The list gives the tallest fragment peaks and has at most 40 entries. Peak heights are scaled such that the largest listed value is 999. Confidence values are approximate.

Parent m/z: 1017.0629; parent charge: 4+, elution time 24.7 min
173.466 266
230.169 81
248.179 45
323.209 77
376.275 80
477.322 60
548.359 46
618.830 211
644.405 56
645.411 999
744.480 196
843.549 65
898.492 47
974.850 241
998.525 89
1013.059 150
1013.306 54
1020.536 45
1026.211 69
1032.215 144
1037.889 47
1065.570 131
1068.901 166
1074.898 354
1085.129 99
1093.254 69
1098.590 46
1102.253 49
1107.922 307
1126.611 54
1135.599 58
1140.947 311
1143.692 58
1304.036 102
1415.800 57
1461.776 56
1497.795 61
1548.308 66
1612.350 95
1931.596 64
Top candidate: (tmt)-QAYLYRPDVISLYK(tmt)PNQGGANDATQVVPATK(tmt)
Conf.: 90%
Competing matches: none in contention
Formula: C175[13C]12H297N44[15N]3O53
Mass error: -1.9 ppm
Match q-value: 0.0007
Protein: Endonuclease/exonuclease/phosphatase domain-containing protein (CTHT_0064350, G0SEN2)
Measured neutral mass: 4064.222 Da
Explained peaks:
376.275 → y1+
477.322 → y2+
548.359 → y3+
645.411 → y4+
323.209 → y4++
744.480 → y5+
843.549 → y6+
1143.692 → y9+
618.830 → b8++
1085.129 → b14++
898.492 → b20+++
1461.776 → b22++
974.850 → b22+++
998.525 → b23+++
1032.215 → b24+++
1074.898 → b25+++
1107.922 → b26+++
1140.947 → b27+++
230.169 → intact tag

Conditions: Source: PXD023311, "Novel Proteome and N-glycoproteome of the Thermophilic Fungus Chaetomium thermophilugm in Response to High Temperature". Species of origin: Thermochaetoides thermophila. Experimental condition: strain: CGMCC 3.17990; material: mycelium; medium: CCM medium; time: 3 days growth; temperature: 30, 50 and 55 °C mixed in one TMT set; fraction: 5. Digestion enzyme: trypsin. Fragmentation was carried out by HCD, with Q Exactive Plus as the instrument.